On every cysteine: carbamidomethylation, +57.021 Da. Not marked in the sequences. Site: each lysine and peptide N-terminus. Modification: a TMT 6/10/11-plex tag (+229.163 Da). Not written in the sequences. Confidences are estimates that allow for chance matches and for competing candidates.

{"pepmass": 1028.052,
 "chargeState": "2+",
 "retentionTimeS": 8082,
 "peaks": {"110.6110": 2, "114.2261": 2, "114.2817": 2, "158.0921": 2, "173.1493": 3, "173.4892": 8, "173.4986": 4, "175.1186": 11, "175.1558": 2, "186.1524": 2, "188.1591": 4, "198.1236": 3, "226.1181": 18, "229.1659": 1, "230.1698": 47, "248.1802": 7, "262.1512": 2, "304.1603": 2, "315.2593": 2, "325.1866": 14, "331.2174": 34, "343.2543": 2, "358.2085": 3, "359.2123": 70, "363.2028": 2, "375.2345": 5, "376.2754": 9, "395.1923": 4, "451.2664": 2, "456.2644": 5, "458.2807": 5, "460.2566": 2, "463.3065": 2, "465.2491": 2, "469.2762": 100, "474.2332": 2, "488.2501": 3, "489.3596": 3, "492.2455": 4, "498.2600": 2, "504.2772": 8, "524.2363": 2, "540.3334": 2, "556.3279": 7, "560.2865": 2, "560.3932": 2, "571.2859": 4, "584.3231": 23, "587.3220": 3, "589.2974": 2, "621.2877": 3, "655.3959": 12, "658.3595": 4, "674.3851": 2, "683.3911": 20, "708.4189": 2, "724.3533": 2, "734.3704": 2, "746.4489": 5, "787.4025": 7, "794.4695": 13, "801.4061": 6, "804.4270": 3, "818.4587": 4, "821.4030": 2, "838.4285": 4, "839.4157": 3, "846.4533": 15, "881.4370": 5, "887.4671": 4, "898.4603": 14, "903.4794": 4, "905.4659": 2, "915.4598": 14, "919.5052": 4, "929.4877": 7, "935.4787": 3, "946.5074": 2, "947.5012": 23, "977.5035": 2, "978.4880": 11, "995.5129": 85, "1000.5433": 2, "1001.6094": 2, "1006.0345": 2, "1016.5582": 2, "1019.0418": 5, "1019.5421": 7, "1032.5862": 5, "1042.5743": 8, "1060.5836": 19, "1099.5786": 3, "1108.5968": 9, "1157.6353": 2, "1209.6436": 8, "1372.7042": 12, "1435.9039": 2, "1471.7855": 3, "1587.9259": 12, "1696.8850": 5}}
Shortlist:
* EPQVYTLPPPAEELSR - near certain, 99%
Elemental formula: C90[13C]4H148N21[15N]O29 | Share of listed intensity explained: 66% | Cleavages seen: 13 of 15 | Measured neutral mass: 2054.089 Da
Assigned peaks:
y1-NH3	158.0921
y1	175.1186
int. PQ-CO	198.1236
int. PQ	226.1181
cleaved tag	230.1698
y2	262.1512
int. PQV	325.1866
a1	331.2174
y3-NH3	358.2085
b1	359.2123
int. PPPA	363.2028
y3	375.2345
int. PPAE	395.1923
b2	456.2644
int. PQVY	488.2501
int. QVYT	492.2455
y9++	498.2600
y4	504.2772
int. PPAEE	524.2363
a3	556.3279
b3	584.3231
int. PQVYT	589.2974
int. PPPAEE	621.2877
a4	655.3959
b4	683.3911
y7	801.4061
a5	818.4587
b5	846.4533
y8-NH3	881.4370
y8	898.4603
a6	919.5052
b6-H2O	929.4877
b6	947.5012
y9-H2O	977.5035
y9-NH3	978.4880
y9	995.5129
parent-H2O++	1019.0418
parent-NH3++	1019.5421
a7	1032.5862
b7-H2O	1042.5743
b7	1060.5836
y10	1108.5968
b8	1157.6353
y11	1209.6436
y12	1372.7042
y13	1471.7855
y15	1696.8850

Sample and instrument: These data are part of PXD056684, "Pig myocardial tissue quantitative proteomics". Sample origin: Sus scrofa domesticus. Recorded for this sample: strain: Large White; material: myocardial tissue. Proteins were cut into peptides with trypsin. Instrument and fragmentation method: Orbitrap Fusion, HCD.